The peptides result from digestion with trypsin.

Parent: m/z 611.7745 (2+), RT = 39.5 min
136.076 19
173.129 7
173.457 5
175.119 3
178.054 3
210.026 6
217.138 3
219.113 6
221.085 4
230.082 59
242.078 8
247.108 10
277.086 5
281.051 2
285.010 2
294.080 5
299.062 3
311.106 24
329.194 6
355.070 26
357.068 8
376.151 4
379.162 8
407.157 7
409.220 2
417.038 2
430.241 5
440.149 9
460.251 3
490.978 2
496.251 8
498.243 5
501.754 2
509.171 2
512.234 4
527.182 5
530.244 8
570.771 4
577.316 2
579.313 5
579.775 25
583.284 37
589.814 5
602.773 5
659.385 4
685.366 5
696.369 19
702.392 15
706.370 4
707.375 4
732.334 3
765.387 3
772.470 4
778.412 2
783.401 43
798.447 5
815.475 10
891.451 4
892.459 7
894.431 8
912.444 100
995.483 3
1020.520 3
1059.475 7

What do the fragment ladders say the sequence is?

Converting the precursor at m/z 611.7745 (2+) to neutral mass gives 1221.534 Da.

In the y series, reading runs from the C-terminus and begins at water plus a proton (19.018):
y1 175.119: +156.101 = R
y3 409.220: +234.101 = possibly A + Y, or F + S, or H + P (order not shown)
y4 496.251: +87.031 = S
y5 583.284: +87.033 = S
y6 696.369: +113.085 = L/I
y7 783.401: +87.032 = S
y8 912.444: +129.043 = E
y9 1059.475: +147.031 = M(+15.99)
The last y ion falls 163.07 short of MH+, which corresponds to Y

b series, read from the N-terminus, beginning at a proton (1.007):
b2 311.106: +310.099 = possibly M(+15.99) + Y (order not shown)
b3 440.149: +129.043 = E
b4 527.182: +87.033 = S

That gives YM(+15.99)ESLSS{234.101}R; these steps do not settle the rest. Read L as L or I.

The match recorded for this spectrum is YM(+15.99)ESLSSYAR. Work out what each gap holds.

234.101 = YA (calculated 234.100)
Total: 1221.534 Da calculated, 1221.534 Da from the precursor.

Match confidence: firm, 99%
Peak assignments: 136.076 Imm-Y; 175.119 y1; 247.108 b2-CH4SO; 277.086 int M(+15.99)E; 311.106 b2; 376.151 b3-CH4SO; 409.220 y3; 440.149 b3; 496.251 y4; 498.243 y9-CH4SO^2; 509.171 b4-H2O; 527.182 b4; 530.244 y9^2; 579.775 precursor-CH4SO^2; 583.284 y5; 602.773 precursor-H2O^2; 696.369 y6; 765.387 y7-H2O; 783.401 y7; 894.431 y8-H2O; 912.444 y8; 995.483 y9-CH4SO; 1059.475 y9